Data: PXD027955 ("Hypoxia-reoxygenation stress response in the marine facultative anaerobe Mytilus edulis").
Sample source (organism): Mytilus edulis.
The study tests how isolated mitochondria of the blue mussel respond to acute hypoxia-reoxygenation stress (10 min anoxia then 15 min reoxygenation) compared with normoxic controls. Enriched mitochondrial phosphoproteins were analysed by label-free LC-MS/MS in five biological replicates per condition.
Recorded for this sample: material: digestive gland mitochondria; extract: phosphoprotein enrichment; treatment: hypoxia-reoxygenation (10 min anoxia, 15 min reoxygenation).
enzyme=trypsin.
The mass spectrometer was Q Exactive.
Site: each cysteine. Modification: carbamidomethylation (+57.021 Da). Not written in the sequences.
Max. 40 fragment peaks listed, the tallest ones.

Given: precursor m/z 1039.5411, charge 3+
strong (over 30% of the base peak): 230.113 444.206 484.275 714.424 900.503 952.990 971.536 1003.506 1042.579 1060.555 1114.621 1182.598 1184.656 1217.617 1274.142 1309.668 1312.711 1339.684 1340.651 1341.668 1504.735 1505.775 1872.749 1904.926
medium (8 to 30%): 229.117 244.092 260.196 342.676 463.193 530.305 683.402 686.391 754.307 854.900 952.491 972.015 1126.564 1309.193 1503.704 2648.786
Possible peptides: no reliable match
Neutral mass: 3115.601 Da